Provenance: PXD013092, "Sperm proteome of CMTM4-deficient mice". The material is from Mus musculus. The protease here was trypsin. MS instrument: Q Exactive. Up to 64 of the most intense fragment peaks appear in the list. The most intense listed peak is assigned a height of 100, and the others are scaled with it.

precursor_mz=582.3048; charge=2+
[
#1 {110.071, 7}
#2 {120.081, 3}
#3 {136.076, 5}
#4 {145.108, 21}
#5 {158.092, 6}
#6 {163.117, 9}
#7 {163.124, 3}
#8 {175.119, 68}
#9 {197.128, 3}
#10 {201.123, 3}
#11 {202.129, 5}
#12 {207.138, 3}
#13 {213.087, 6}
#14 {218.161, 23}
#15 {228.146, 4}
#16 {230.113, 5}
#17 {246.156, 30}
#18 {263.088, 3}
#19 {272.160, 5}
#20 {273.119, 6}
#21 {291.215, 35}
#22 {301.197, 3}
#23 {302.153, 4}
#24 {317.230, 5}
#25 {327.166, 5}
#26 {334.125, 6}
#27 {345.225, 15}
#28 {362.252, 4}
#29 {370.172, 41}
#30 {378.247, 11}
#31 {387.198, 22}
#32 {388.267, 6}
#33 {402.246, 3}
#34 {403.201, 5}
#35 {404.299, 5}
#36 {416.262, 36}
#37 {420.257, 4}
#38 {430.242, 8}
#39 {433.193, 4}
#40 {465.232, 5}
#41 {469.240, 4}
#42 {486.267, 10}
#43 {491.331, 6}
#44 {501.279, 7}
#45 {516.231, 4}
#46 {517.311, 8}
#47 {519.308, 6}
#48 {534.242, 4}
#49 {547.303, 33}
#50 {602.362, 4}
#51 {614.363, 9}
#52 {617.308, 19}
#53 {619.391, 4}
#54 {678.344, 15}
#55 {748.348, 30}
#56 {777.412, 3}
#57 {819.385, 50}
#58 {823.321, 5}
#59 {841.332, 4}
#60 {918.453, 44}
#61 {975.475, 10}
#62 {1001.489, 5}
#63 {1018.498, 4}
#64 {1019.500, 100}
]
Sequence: [+144.1021]-TVAMMVPDR (secure)
PTMs: an iTRAQ 4-plex tag on the N-terminus | Monoisotopic mass: 1162.5960 Da | Intensity explained: 62% | Bonds covered: 7 of 8 | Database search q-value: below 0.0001 | From protein: Dynein axonemal heavy chain 8 (Dnah8, Q91XQ0) | Order not shown by the fragments: P7-D8
Annotation: 145.108 -> whole tag; 158.092 -> y1-NH3; 175.119 -> y1; 197.128 -> VP internal; 213.087 -> PD internal; 218.161 -> a1; 246.156 -> b1; 263.088 -> MM internal; 273.119 -> y2-NH3; 302.153 -> VAM internal; 317.230 -> a2; 334.125 -> AMM internal; 345.225 -> b2; 370.172 -> y3-NH3; 387.198 -> y3; 388.267 -> a3; 416.262 -> b3; 433.193 -> VAMM internal; 469.240 -> y4-NH3; 486.267 -> y4; 519.308 -> a4; 547.303 -> b4; 617.308 -> y5; 678.344 -> b5; 748.348 -> y6; 777.412 -> b6; 819.385 -> y7; 918.453 -> y8